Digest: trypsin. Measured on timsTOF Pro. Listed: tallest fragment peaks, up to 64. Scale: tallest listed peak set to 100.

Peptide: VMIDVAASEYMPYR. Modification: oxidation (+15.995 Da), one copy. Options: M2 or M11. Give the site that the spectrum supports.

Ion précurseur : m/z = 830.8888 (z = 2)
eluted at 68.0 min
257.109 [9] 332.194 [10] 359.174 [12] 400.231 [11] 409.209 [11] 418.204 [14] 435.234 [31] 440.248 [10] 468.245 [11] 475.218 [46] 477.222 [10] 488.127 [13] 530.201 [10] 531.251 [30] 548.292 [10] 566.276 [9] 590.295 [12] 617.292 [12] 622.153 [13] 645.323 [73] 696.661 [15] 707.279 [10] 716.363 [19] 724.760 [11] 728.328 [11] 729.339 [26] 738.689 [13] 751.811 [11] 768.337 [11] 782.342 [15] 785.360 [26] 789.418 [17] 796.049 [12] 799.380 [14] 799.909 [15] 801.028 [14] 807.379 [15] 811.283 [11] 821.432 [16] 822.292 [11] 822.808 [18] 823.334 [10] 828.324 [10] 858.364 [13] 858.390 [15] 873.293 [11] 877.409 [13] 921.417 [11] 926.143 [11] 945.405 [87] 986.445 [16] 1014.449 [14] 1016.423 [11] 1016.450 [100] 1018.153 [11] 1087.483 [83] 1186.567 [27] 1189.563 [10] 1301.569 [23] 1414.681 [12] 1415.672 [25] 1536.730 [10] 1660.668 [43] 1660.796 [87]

Site assignment: M2 (VM[+15.9949]IDVAASEYMPYR). Localization to M2 is in line with y(7)+ at 945.405, y(8)+ at 1016.450 and y(9)+ at 1087.483; localization to M11 is not.

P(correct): 99%
Fragment annotation: 1016.450 y(8)+ | 945.405 y(7)+ | 1087.483 y(9)+ | 645.323 b(6)+ | 475.218 b(4)+ | 435.234 y(3)+ | 1186.567 y(10)+ | 729.339 y(5)+ | 1301.569 y(11)+ | 716.363 b(7)+ | 858.390 y(6)+ | 418.204 y(3)-NH3+ | 1414.681 y(12)+ | 332.194 a(3)+ | 566.276 y(4)+